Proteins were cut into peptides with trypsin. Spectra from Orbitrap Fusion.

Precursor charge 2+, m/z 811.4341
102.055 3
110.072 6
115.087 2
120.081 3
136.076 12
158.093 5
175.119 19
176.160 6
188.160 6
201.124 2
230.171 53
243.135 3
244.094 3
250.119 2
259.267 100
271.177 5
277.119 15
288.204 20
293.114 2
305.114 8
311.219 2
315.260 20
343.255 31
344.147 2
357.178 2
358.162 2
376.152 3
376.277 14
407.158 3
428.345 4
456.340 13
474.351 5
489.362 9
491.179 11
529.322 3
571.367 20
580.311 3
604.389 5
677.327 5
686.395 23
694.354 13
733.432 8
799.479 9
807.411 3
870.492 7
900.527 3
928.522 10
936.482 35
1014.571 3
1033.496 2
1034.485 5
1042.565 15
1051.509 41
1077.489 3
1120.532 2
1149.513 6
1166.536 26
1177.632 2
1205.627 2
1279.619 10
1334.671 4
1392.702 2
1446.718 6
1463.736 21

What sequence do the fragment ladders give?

With m/z 811.4341 and charge 2+, the precursor has a neutral mass of 1620.854 Da.

y series, reading in from the C-terminus, initial value water plus a proton (19.018):
y1 175.119: +156.101 = R
y2 288.204: +113.085 = L/I
y4 580.311: +292.107 = maybe E + Y; order not shown
y5 694.354: +114.043 = N
y7 936.482: +242.128 = maybe E + L/I; order not shown
y8 1051.509: +115.027 = D
y9 1166.536: +115.027 = possibly D
y10 1279.619: +113.083 = L/I
Difference between MH+ and the last y ion: 342.24 = L/I with the terminal +229.16

The b ions, taken from the N-terminus, build up from a proton (1.007):
b1 343.255: +342.248 = L/I with the terminal +229.16
b2 456.340: +113.085 = L/I
b3 571.367: +115.027 = possibly D
b4 686.395: +115.028 = D
b5 799.479: +113.084 = L/I
b6 928.522: +129.043 = E
b7 1042.565: +114.043 = N
b8 1205.627: +163.062 = Y
b9 1334.671: +129.044 = E
What is left from the last b ion to MH+ less water: 269.18 = maybe L/I + R; order not shown

These singly charged ions give only part of the sequence: [+229.1629]-LL<gap 115.027>DLENYELR. L is written for L/I.

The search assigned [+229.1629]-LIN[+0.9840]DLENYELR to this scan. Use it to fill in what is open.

The gap of 115.027 is N[+0.9840], calculated 115.027.
Peptide mass: 1620.856 Da (calculated).

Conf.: 99%
Fragment assignments: 230.171: tag ion, 1051.509: y8, 936.482: y7, 343.255: b1, 1166.536: y9, 686.395: b4, 571.367: b3, 315.260: a1, 288.204: y2, 175.119: y1, 1042.565: b7, 456.340: b2, 694.354: y5, 136.076: imm(Y), 928.522: b6, 1279.619: y10, 799.479: b5, 1149.513: y9-NH3, 158.093: y1-NH3, 271.177: y2-NH3, 1034.485: y8-NH3, 677.327: y5-NH3, 428.345: a2, 1334.671: b9, 580.311: y4, 407.158: ENY internal, 102.055: imm(E), 1014.571: a7, 243.135: LE internal, 900.527: a6, 244.094: EN internal, 344.147: IN[+0.9840]D internal, 1177.632: a8, 293.114: YE internal, 1205.627: b8, 358.162: DLE internal, 357.178: LEN internal, 1033.496: y8-H2O